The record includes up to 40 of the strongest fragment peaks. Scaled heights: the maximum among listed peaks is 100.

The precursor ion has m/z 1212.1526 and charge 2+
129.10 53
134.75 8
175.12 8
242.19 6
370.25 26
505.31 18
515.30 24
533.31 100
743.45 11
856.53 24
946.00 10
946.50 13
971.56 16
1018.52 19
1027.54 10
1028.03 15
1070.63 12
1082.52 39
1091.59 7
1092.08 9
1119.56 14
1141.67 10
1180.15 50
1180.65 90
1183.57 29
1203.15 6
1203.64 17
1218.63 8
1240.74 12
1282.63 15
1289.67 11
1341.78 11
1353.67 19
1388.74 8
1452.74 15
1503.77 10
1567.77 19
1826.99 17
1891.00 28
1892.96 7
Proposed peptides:
1) AGIKYPLIDVAVTPM(ox)GNGAGHAVR (prob. 0.90)
PTMs: oxidation on M15
Precursor mass error: +4.8 ppm
Explained intensity: 89%
Backbone bonds with an ion: 10 of 23
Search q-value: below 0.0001
Protein: Tetrahydromethanopterin S-methyltransferase subunit H (mtrH, Q6LWY7)
Residues: 187-210
Organism: Methanococcus maripaludis
Order not shown by the fragments: A1-K4, P6-L7, P14-V23
Peak identities:
175.12  y1
1082.52  y11
1183.57  y12
1282.63  y13
1353.67  y14
1452.74  y15
1567.77  y16
1891.00  y19
946.00  y19(2+)
1027.54  y20(2+)
370.25  b4
533.31  b5
743.45  b7
856.53  b8
971.56  b9
1070.63  b10
1141.67  b11
1240.74  b12
1341.78  b13
1119.56  y12-64
1289.67  y14-64
1388.74  y15-64
1503.77  y16-64
1826.99  y19-64
1018.52  y20-18(2+)
515.30  b5-18
505.31  a5
1180.15  precursor-64(2+)
1203.15  precursor-18(2+)
1203.64  precursor-17(2+)
242.19  IK internal
946.50  y19(2+) isotope
1028.03  y20(2+) isotope
1180.65  precursor-64(2+) isotope

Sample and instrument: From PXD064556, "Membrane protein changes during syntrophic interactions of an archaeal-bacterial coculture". Species listed for the study: Nitratidesulfovibrio vulgaris str. Hildenborough and Methanococcus maripaludis S2. Sample details: treatment: monoculture; material: whole cells; medium: CCMA medium, anaerobic, 37 °C; time: stationary phase. The digesting enzyme was trypsin. Spectra were recorded on Orbitrap Exploris 480 using HCD fragmentation.